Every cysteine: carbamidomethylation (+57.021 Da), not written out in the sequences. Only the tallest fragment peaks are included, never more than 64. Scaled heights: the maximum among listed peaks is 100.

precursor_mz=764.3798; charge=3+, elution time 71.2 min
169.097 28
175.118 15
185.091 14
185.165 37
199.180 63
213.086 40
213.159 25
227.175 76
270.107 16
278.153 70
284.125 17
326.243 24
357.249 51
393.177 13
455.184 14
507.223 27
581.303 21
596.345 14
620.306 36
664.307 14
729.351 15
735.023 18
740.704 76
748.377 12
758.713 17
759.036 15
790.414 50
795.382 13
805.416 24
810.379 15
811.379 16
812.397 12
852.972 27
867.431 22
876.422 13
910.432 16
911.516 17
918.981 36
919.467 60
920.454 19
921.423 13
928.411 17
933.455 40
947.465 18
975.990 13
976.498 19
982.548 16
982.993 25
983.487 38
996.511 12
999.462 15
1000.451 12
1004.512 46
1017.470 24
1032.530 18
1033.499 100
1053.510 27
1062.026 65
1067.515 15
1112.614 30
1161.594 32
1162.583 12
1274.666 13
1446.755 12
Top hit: APDGNGGLYTALKNEGIINDMK (confidence 99%)
PTMs: none; Formula: C98H159N27O34S; Theoretical neutral mass: 2290.1263 Da; Precursor mass error: -3.8 ppm; Explained intensity: 59%; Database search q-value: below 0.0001; From protein: UDP-N-acetylglucosamine diphosphorylase (100118725, A0A7M7G7M0); Location: 218-239; Taxon: Nasonia vitripennis; Neutral mass: 2290.118 Da; Order not shown by the fragments: G6-L8, T10-A11, N14-E15, G16-I17, M21-K22
Peaks accounted for:
* 169.097 = b2
* 185.091 = internal PD-CO
* 199.180 = internal II-CO
* 213.086 = internal PD
* 227.175 = internal II
* 270.107 = internal PDG
* 278.153 = y2
* 284.125 = b3
* 393.177 = y3
* 455.184 = b5
* 507.223 = y4
* 581.303 = y10++
* 620.306 = y5
* 664.307 = b8-H2O
* 740.704 = y21+++
* 758.713 = p-NH3+++
* 790.414 = y7
* 805.416 = y14++
* 918.981 = y17++
* 928.411 = b10-H2O
* 975.990 = y18++
* 976.498 = y18++ 13C
* 999.462 = b11-H2O
* 1004.512 = y19++
* 1017.470 = b11
* 1033.499 = y9
* 1053.510 = y20-NH3++
* 1062.026 = y20++
* 1161.594 = y10
* 1274.666 = y11
* 1446.755 = y13

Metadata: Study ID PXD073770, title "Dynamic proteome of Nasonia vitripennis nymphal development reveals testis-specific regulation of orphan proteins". Taxon: Nasonia vitripennis. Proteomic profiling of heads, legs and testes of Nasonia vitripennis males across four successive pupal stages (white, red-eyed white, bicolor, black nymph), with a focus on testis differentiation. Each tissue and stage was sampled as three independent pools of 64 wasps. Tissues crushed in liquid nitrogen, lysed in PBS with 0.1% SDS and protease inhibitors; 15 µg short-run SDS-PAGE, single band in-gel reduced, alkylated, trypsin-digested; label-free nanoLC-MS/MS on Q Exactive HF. The proteins underwent trypsin digestion. Tandem mass spectra were obtained on Q Exactive HF.